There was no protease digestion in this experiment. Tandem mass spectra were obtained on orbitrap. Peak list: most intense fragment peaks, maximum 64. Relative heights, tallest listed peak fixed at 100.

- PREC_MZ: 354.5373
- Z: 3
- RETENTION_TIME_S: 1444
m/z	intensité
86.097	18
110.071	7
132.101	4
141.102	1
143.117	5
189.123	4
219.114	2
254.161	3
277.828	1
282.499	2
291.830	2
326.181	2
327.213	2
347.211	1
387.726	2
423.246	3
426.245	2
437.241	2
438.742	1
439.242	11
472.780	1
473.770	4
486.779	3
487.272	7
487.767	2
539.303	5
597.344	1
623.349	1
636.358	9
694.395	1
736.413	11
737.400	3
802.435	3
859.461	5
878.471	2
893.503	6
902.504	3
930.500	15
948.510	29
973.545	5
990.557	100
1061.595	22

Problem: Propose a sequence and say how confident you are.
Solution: APRTPGRHGL
Estimated confidence: 0.99

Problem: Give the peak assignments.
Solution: 132.101 [y(1) +L]; 189.123 [y(2) +G]; 326.181 [y(3) +H]; 539.303 [y(5) +GR]; 636.358 [y(6) +P]; 737.400 [y(7) +T]; 893.503 [y(8) +R]; 990.557 [y(9) +P]; 426.245 [b(4)]; 736.413 [b(7) +PGR]; 437.241 [b(8)++ +H]; 930.500 [b(9) +G]; 438.742 [y(8)-NH3++]; 486.779 [y(9)-H2O++]; 487.272 [y(9)-NH3++]; 141.102 [a(2)]; 902.504 [a(9)]; 1061.595 [prec]; 254.161 [int(PR)]; 86.097 [imm(L/I)]; 110.071 [imm(H)]